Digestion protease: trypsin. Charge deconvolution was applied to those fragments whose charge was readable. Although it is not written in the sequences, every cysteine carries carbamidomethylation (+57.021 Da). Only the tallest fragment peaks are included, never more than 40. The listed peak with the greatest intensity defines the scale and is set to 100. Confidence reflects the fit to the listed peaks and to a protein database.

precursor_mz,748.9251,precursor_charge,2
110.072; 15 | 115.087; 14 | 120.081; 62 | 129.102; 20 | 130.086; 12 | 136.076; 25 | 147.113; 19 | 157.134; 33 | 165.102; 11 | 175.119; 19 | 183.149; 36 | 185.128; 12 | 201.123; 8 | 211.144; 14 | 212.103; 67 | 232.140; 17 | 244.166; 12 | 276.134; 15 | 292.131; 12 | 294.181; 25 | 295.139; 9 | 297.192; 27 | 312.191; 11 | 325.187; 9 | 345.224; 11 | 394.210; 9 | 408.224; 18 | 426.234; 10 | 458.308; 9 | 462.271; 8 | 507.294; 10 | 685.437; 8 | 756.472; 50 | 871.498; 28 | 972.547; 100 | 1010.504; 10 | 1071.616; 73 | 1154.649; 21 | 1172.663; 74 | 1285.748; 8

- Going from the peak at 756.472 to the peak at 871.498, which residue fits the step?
  Here the gap is 115.026, a match for aspartate (D) with its residue mass of 115.027.

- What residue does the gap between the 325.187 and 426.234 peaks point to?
  The two peaks differ by 101.047; this matches threonine (T), residue mass 101.048.

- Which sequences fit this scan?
  GGPLTVTDANLLLGR
ID confidence: 0.99

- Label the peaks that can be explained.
  175.119  y1+
232.140  y2+
345.224  y3+
458.308  y4+
685.437  y6+
756.472  y7+
871.498  y8+
972.547  y9+
1071.616  y10+
1172.663  y11+
1285.748  y12+
212.103  b3+
325.187  b4+
426.234  b5+
1154.649  y11-H2O+
408.224  b5-H2O+
507.294  b6-H2O+
297.192  a4+
183.149  int. PL-CO
201.123  int. TV
211.144  int. PL
294.181  int. PLT-H2O
312.191  int. PLT

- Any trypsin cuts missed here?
  Count: 0.

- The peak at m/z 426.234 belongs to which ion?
  Peak m/z 426.234 -> b5+: the first 5 residues (GGPLT), charge 1+.

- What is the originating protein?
  5-oxoprolinase (LOC118277597, A0A9R0DSK5, Spodoptera frugiperda), residues 392 to 406 (not unique: other genes encoding it, 2).